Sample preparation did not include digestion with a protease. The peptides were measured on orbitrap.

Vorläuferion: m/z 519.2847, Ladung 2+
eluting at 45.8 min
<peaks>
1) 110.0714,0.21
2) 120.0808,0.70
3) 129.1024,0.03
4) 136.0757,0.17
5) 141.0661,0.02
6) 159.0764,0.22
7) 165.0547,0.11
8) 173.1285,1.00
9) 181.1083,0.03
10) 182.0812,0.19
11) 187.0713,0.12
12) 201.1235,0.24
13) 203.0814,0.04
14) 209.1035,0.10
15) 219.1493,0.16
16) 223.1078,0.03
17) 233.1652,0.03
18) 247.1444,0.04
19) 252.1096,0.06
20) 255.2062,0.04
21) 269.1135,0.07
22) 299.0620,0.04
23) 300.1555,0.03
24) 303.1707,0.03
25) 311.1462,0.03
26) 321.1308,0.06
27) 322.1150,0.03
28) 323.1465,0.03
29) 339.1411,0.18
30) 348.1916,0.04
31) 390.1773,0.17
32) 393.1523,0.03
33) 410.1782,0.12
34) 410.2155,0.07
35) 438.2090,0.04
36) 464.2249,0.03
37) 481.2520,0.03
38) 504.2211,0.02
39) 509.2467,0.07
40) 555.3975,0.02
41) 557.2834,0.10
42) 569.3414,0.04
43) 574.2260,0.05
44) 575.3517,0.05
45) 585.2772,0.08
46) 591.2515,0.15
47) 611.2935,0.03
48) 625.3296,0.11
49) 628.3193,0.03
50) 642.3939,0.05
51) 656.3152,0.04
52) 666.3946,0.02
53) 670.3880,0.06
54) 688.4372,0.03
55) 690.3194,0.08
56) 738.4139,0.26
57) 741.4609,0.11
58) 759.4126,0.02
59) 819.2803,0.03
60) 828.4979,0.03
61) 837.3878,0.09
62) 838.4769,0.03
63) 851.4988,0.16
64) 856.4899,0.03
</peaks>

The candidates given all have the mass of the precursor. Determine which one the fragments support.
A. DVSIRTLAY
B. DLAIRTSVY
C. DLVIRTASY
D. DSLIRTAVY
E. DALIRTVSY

DALIRTVSY, option E. Ion matches (b and y): 2 for A, 7 for B, 3 for C, 2 for D and 10 for E.

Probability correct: 0.99
Labelled peaks: 136.0757 Y immonium | 159.0764 a2 | 182.0812 y1 | 187.0713 b2 | 269.1135 y2 | 300.1555 b3 | 569.3414 b5 | 625.3296 y5 | 642.3939 a6 | 670.3880 b6 | 738.4139 y6 | 828.4979 a8 | 838.4769 b8-H2O | 851.4988 y7 | 856.4899 b8